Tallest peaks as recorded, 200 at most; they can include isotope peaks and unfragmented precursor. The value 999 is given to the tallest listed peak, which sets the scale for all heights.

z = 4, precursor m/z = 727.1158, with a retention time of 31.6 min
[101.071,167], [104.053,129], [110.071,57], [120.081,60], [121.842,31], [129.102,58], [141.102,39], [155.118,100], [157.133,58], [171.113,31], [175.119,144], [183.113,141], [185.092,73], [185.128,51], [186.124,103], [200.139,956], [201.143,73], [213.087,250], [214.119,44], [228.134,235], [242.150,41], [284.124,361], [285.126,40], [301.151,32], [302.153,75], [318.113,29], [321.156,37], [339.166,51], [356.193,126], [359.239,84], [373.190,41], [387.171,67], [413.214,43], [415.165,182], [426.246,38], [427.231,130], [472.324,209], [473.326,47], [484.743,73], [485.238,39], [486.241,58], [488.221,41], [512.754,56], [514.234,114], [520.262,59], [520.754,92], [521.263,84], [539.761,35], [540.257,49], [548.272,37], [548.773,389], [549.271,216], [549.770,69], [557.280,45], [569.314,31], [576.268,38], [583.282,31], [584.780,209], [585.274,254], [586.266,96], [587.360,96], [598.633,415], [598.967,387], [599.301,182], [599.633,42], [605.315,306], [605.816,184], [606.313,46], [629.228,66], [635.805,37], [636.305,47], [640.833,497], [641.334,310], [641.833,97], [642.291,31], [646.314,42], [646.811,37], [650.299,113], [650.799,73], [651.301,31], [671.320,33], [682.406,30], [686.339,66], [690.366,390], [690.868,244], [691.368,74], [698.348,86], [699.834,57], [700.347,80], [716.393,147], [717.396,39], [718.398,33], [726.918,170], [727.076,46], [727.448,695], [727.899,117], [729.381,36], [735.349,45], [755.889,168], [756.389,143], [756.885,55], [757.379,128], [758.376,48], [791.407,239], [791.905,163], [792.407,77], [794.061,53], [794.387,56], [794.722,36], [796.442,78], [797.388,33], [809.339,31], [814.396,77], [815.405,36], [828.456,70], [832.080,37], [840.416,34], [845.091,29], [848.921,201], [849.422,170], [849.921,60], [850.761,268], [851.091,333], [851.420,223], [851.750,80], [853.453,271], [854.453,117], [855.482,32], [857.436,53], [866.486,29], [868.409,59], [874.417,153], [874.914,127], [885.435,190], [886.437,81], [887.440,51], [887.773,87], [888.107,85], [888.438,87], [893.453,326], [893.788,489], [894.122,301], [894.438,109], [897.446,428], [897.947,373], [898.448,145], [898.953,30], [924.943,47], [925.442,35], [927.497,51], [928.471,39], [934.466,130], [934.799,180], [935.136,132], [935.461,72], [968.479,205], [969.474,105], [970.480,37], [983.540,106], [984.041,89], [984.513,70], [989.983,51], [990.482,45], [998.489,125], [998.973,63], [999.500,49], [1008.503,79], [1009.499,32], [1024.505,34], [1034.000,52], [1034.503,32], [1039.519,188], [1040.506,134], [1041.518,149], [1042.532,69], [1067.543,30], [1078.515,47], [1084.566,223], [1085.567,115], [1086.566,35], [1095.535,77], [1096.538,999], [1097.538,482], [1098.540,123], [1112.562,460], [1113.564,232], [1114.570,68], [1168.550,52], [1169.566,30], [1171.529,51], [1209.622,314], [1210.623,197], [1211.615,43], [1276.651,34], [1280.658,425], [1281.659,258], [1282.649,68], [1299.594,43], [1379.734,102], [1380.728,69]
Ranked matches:
- NLQGIRNMGGAPDAMVAIGADHEDIAIR, probability 0.99
Modified residues: none
Elemental formula: C121H201N39O40S2
Monoisotopic mass: 2904.4334 Da
Mass error: +0.2 ppm
Share of listed intensity explained: 68%
Source protein: Small ribosomal subunit protein uS2 (rpsB, B2UPX6)
Species: Akkermansia muciniphila
Neutral mass: 2904.434 Da
Stretches of unproven order: N1-L2, E23-D24, A26-I27
Matched peaks: y1 at 175.119 | y3 at 359.239 | y4 at 472.324 | y6 at 716.393 | y7 at 853.453 | y7²⁺ at 427.231 | y8 at 968.479 | y8²⁺ at 484.743 | y9 at 1039.519 | y9²⁺ at 520.262 | y10 at 1096.538 | y10²⁺ at 548.773 | y12 at 1280.658 | y12²⁺ at 640.833 | y13 at 1379.734 | y13²⁺ at 690.366 | y14²⁺ at 755.889 | y15²⁺ at 791.407 | y17²⁺ at 897.446 | y17³⁺ at 598.633 | y20²⁺ at 989.983 | y23³⁺ at 794.061 | y25³⁺ at 850.761 | b2 at 228.134 | b3 at 356.193 | b4 at 413.214 | b6 at 682.406 | b7 at 796.442 | b9 at 984.513 | b10 at 1041.518 | b10²⁺ at 521.263 | b11 at 1112.562 | b12 at 1209.622 | b12²⁺ at 605.315 | b14²⁺ at 698.348 | b17²⁺ at 848.921 | b22²⁺ at 1095.535 | y10-NH3²⁺ at 540.257 | b3-NH3 at 339.166 | b10-NH3 at 1024.505 | b10-NH3²⁺ at 512.754 | b11-NH3²⁺ at 548.272 | a2 at 200.139 | a11 at 1084.566 | internal AI-CO at 157.133 | internal GI at 171.113 | internal PD-CO at 185.092 | internal AI at 185.128 | internal PD at 213.087 | internal LQ at 242.150 | internal APD at 284.124 | internal AMV at 302.153 | internal DAM at 318.113 | internal AMVA at 373.190 | internal PDAM at 415.165 | internal PDAMV at 514.234 | internal PDAMVA at 585.274 | immonium Q at 101.071 | immonium M at 104.053 | immonium H at 110.071 | a2 M+1 at 201.143 | internal APD M+1 at 285.126 | y4 M+1 at 473.326 | y10²⁺ M+1 at 549.271 | y10²⁺ M+2 at 549.770 | y17³⁺ M+1 at 598.967 | y17³⁺ M+2 at 599.301 | y17³⁺ M+3 at 599.633 | b12²⁺ M+1 at 605.816 | b12²⁺ M+2 at 606.313 | y12²⁺ M+1 at 641.334 | y12²⁺ M+2 at 641.833 | y13²⁺ M+1 at 690.868 | y13²⁺ M+2 at 691.368 | y6 M+1 at 717.396 | y6 M+2 at 718.398 | y14²⁺ M+1 at 756.389 | y14²⁺ M+2 at 756.885 | y15²⁺ M+1 at 791.905 | y15²⁺ M+2 at 792.407 | b17²⁺ M+1 at 849.422 | b17²⁺ M+2 at 849.921 | y25³⁺ M+1 at 851.091 | y25³⁺ M+2 at 851.420 | y25³⁺ M+3 at 851.750 | y7 M+1 at 854.453 | y17²⁺ M+1 at 897.947 | y17²⁺ M+2 at 898.448 | y17²⁺ M+3 at 898.953 | y8 M+1 at 969.474 | y8 M+2 at 970.480 | y20²⁺ M+1 at 990.482 | a11 M+1 at 1085.567 | a11 M+2 at 1086.566 | y10 M+1 at 1097.538 | y10 M+2 at 1098.540 | b11 M+1 at 1113.564 | b11 M+2 at 1114.570 | b12 M+1 at 1210.623 | y12 M+1 at 1281.659 | y13 M+1 at 1380.728

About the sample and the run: Sample from Akkermansia muciniphila ATCC BAA-835. Sample details: strain: MucT (ATCC BAA-835); material: cells; medium: basal medium; treatment: vehicle control; time: 21 h. Proteolytic enzyme: trypsin. The mass spectrometer used was Orbitrap Exploris 480, with HCD as the fragmentation method.